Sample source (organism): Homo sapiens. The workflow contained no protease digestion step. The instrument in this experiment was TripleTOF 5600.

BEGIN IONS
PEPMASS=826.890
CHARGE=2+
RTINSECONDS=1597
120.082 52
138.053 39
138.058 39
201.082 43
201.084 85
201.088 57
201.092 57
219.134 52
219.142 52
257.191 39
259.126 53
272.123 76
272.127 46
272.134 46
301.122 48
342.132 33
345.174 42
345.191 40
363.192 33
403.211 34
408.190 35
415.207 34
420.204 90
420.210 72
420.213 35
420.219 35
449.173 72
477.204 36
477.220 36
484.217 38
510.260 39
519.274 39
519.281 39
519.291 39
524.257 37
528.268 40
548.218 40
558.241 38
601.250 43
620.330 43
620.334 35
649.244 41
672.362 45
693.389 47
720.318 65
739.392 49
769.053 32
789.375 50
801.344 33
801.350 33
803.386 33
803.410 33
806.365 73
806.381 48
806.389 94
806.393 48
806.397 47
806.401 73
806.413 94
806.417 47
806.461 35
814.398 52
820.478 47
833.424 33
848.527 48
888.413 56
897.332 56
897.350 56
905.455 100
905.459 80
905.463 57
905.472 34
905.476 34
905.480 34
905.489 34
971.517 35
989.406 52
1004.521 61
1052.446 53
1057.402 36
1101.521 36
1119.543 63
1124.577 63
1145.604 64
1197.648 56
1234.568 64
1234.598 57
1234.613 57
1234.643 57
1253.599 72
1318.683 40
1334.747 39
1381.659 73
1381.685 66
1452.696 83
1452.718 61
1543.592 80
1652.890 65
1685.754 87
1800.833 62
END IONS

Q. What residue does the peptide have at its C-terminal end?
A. Aspartate (D)

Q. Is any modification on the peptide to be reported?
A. None to report.

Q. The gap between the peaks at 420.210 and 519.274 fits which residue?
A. The spacing of 99.064 matches valine (V), whose residue mass is 99.068.

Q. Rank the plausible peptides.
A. AEAFDDVVGETVGKTD, confident

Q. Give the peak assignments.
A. y3 = 363.192 | y4 = 420.210 | y5 = 519.274 | y6 = 620.330 | y8 = 806.389 | y9 = 905.459 | y10 = 1004.521 | y11 = 1119.543 | y12 = 1234.568 | y13 = 1381.659 | y14 = 1452.696 | b2 = 201.088 | b3 = 272.123 | b6 = 649.244 | y3-H2O = 345.174 | y8-NH3 = 789.375 | y9-NH3 = 888.413 | y11-H2O = 1101.521 | int(AFDD) = 449.173 | int(FDDV) = 477.204 | imm. F = 120.082

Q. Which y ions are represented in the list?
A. y3, y4, y5, y6, y8, y9, y10, y11, y12, y13 and y14.